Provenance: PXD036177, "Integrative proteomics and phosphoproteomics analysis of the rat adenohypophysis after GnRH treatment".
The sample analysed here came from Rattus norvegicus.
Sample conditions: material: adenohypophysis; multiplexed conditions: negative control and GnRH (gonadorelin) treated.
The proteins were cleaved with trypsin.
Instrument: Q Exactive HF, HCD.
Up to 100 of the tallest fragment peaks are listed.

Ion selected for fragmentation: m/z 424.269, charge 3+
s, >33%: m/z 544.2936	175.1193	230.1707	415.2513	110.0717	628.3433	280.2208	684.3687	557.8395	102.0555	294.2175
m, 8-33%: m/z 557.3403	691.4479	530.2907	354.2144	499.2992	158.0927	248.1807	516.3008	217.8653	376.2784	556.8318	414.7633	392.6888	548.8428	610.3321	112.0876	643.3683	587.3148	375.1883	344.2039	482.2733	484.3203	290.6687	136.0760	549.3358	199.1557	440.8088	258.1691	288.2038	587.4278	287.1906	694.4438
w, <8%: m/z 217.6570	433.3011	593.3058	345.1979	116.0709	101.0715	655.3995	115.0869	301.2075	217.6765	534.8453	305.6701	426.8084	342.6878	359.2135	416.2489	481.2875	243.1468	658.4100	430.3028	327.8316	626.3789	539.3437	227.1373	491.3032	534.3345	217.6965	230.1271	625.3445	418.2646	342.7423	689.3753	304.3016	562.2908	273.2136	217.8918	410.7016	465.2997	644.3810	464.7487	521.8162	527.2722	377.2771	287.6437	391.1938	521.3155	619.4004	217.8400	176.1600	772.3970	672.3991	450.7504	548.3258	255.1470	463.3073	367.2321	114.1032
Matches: {"[TMT6plex]-K[TMT6plex]PPVSER": "95%"}
Modifications: a TMT 6/10/11-plex tag on the N-terminus and a TMT 6/10/11-plex tag on K1 | Molecular formula: C51[13C]8H101N13[15N]2O15 | Monoisotopic mass: 1269.7811 Da | Share of listed intensity explained: 28% | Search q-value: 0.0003 | Organism: Rattus norvegicus | Measured neutral mass: 1269.785 Da | Residues the ladder does not order: P3-V4
Marked peaks:
| m/z | ion |
|---|---|
| 102.0555 | immonium E |
| 112.0876 | immonium R-NH3 |
| 158.0927 | y1-NH3 |
| 175.1193 | y1 |
| 230.1707 | cleaved tag |
| 294.2175 | b1^2 |
| 342.6878 | y6^2 |
| 342.7423 | b2^2 |
| 391.1938 | y3 |
| 418.2646 | p-H2O^3 |
| 440.8088 | b4^2 |
| 484.3203 | b5^2 |
| 548.8428 | b6^2 |
| 587.3148 | y5 |
| 587.4278 | b1 |
| 684.3687 | y6 |